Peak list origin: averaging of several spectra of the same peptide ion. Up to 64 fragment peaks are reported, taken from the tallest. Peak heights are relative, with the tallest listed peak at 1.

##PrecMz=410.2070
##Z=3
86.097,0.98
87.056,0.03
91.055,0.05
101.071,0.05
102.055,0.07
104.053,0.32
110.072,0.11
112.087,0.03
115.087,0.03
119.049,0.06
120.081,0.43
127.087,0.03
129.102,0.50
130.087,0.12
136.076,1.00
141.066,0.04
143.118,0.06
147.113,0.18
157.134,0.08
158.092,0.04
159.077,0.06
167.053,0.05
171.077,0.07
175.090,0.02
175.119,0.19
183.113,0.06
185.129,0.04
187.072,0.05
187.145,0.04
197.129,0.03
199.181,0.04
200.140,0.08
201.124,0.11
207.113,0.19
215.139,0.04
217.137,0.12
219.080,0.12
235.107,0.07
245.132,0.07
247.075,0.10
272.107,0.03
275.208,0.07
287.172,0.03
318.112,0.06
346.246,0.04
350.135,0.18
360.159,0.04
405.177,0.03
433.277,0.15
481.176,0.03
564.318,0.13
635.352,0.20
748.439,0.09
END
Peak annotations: 147.113: y1 | 275.208: y2 | 346.246: y3 | 433.277: y4 | 564.318: y5 | 635.352: y6 | 748.439: y7 | 235.107: b2 | 350.135: b3 | 481.176: b4 | 129.102: y1-H2O | 130.087: y1-NH3 | 207.113: a2 | 141.066: int SA-H2O | 157.134: int LA-CO | 159.077: int SA | 185.129: int LA | 187.072: int AD | 200.140: int AK | 217.137: int ML-CO | 219.080: int MS | 245.132: int ML | 247.075: int DM | 287.172: int SAK | 318.112: int ADM | 360.159: int DML | 86.097: Imm-L/I | 104.053: Imm-M | 136.076: Imm-Y
Suggested sequence: YADMLAMSAKK
Estimated probability: 99%
Elemental formula: C53H89N13O16S2
Theoretical neutral mass: 1227.5992 Da
Order not shown by the fragments: Y1-A2

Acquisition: The biological source of the sample is Escherichia coli. The spectra were recorded with HCD fragmentation.